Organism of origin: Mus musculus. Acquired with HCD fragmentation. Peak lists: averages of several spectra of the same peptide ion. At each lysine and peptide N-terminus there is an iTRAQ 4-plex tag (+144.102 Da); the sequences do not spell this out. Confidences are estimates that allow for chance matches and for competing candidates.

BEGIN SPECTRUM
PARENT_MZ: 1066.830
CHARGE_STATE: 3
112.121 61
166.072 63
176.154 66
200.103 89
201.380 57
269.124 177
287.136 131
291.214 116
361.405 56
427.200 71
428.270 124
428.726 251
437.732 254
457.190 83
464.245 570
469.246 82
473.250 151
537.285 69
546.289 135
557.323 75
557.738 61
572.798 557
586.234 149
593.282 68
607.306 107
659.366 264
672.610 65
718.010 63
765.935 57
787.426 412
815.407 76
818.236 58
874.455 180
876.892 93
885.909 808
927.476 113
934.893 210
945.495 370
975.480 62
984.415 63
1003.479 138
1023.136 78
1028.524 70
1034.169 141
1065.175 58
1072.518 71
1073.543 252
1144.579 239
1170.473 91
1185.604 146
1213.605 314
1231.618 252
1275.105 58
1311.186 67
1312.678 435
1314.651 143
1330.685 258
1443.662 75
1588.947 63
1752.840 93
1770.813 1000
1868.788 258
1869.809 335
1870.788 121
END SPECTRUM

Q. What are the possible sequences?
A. MVGGGLQSAQASVPTEEELS[Phospho]STEEEHK (probable)

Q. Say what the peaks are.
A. 200.103 -> internal-AQ; 269.124 -> internal-QSA-H2O; 287.136 -> internal-QSA; 291.214 -> y1; 428.270 -> y2; 457.190 -> internal-PTEE; 546.289 -> b5; 557.323 -> y3; 586.234 -> internal-PTEEE; 593.282 -> y9-H3PO4^2; 659.366 -> b6; 787.426 -> b7; 815.407 -> y5; 874.455 -> b8; 885.909 -> y14-H3PO4^2; 927.476 -> b9-H2O; 934.893 -> y14^2; 945.495 -> b9; 984.415 -> y15^2; 1003.479 -> y7; 1034.169 -> precursor-H3PO4^3; 1072.518 -> y8-H3PO4; 1073.543 -> b10; 1144.579 -> b11; 1170.473 -> y8; 1185.604 -> y9-H3PO4; 1213.605 -> b12-H2O; 1231.618 -> b12; 1312.678 -> b13-H2O; 1314.651 -> y10-H3PO4; 1330.685 -> b13; 1443.662 -> y11-H3PO4; 1770.813 -> y14-H3PO4; 1868.788 -> y14; 1869.809 -> y14 isotope; 1870.788 -> y14 2nd isotope